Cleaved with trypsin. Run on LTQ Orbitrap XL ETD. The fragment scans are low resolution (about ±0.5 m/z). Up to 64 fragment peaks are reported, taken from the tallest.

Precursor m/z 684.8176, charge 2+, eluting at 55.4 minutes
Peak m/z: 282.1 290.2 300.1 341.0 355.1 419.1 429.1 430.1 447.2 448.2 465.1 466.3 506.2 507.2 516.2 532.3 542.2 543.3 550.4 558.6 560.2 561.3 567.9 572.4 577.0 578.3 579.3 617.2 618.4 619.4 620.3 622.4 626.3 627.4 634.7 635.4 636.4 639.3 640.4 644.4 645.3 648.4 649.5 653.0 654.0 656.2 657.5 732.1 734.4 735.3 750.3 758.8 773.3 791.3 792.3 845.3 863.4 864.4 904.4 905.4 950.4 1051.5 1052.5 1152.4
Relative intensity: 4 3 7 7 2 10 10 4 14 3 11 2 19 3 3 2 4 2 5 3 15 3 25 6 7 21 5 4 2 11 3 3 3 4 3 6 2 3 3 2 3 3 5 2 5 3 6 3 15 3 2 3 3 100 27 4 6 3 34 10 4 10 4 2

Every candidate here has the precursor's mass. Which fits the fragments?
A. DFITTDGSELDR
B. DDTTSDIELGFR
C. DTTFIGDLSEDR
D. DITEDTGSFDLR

Answer: C

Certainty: 99%
Interpreted peaks: 300.1 b3-H2O; 419.1 y3; 447.2 b4-H2O; 448.2 b4-H2O 13C; 465.1 b4; 466.3 b4 13C; 506.2 y4; 507.2 y4 13C; 560.2 b5-H2O; 561.3 b5-H2O 13C; 567.9 y10-H2O 2+; 578.3 b5; 579.3 b5 13C; 617.2 b6-H2O; 619.4 y5; 620.3 y5 13C; 635.4 b6; 636.4 b6 13C; 734.4 y6; 735.3 y6 13C; 750.3 b7; 773.3 y7-H2O; 791.3 y7; 792.3 y7 13C; 845.3 b8-H2O; 863.4 b8; 864.4 b8 13C; 904.4 y8; 905.4 y8 13C; 950.4 b9; 1051.5 y9; 1052.5 y9 13C